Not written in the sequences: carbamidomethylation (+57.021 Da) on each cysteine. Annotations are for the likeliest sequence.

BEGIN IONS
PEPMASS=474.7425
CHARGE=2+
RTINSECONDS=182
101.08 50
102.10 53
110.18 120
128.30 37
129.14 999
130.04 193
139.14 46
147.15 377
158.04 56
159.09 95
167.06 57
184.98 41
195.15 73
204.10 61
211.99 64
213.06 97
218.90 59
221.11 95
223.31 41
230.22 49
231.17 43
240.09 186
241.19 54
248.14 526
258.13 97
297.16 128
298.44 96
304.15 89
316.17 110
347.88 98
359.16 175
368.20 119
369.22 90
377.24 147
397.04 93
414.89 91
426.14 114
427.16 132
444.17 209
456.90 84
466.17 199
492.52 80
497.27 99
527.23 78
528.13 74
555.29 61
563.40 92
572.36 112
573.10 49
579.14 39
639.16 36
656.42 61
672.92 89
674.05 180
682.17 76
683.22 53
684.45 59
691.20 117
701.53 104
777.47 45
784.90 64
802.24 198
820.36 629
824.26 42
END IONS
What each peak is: y1 +K (147.15) | y2 +T (248.14) | y3 +E (377.24) | y4 +W (563.40) | y5 +Q (691.20) | y6 +E (820.36) | b2 +KE (258.13) | b4 +QW (572.36) | b6 +ET (802.24) | y1-H2O (129.14) | y3-H2O (359.16) | b2-H2O (240.09) | b3-H2O (368.20) | b4-NH3 (555.29) | a1 (101.08) | imm W (159.09)
Plausible peptides: {"KEQWETK": "99%"}
Modified residues: none
Matched intensity: 50%
Bond coverage: 6 of 6
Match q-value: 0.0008
Precursor neutral mass: 947.470 Da
Residues the ladder does not order: none

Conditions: The digesting enzyme was trypsin. Instrument = Orbitrap Fusion Lumos. Fragment tolerance: 0.5 m/z.